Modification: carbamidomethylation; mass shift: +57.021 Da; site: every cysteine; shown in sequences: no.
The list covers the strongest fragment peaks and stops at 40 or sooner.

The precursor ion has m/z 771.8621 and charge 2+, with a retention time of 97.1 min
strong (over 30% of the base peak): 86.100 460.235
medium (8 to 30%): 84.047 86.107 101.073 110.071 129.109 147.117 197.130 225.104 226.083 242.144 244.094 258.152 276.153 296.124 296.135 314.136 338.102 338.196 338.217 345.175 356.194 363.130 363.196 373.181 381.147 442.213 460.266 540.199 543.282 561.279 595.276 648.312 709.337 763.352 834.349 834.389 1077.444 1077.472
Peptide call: [-17.0265]-QILQNEADSTPSEK
Estimated probability: 0.99
Modifications: cyclisation to pyroglutamate on the N-terminus
Chemical formula: C64H103N17O27
Calculated mass: 1541.7209 Da
Matched intensity: 39%
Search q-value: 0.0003
From protein: Uncharacterized protein HP_0135 (HP_0135, P64655)
Protein positions: 23-36
Taxon: Helicobacter pylori
Fragment ions: 197.130: a2, 276.153: y2, 345.175: y3-H2O, 460.235: y4, 543.282: y5-H2O, 561.279: y5, 648.312: y6, 709.337: b6, 763.352: y7, 834.389: y8, 1077.472: y10

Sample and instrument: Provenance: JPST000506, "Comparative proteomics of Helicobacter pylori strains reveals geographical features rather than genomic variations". Peptides were produced with trypsin as the protease.